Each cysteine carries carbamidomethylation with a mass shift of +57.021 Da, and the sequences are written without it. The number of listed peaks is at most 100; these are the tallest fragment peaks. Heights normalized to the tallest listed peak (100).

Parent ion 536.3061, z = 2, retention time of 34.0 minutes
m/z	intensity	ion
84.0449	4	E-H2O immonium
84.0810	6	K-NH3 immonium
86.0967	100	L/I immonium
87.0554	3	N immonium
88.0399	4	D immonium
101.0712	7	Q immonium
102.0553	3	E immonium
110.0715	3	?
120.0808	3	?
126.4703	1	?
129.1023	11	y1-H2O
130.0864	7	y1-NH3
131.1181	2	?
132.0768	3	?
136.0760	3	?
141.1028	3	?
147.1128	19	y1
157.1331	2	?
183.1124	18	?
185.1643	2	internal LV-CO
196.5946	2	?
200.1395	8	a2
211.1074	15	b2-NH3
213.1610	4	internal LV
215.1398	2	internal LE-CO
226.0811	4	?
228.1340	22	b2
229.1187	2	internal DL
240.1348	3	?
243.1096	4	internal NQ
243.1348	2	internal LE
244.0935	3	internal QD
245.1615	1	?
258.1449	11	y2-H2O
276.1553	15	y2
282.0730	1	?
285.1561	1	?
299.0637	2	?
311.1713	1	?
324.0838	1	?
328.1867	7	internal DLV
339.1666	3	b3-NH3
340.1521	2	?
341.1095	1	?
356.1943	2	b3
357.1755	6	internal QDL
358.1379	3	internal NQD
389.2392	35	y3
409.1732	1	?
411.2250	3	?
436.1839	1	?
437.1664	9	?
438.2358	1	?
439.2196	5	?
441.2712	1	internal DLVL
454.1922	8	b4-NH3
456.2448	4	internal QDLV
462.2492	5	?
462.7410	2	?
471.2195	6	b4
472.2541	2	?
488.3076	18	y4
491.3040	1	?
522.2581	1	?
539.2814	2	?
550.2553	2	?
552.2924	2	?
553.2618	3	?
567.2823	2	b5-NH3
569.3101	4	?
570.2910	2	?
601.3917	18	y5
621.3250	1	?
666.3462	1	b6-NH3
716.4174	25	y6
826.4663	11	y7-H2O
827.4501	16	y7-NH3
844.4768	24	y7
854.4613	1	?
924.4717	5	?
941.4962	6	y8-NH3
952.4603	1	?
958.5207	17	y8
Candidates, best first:
  LNQDLVLEK - 99%
Mods: none
Backbone bonds with an ion: 8 of 8
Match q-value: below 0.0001
Protein: Uncharacterized protein (SMACR_04869, A0A8S9A0G9)
Stretches of unproven order: none

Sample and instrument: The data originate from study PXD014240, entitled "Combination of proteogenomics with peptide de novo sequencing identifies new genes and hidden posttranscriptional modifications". Species sampled: Sordaria macrospora. The sample: strain: R19027 (wild type); genotype: wild type; genome: PRJNA391581; material: mycelium; time: 7 days; medium: BMM liquid medium; method: trypsin digestion, pH 8. Protein cleavage by trypsin.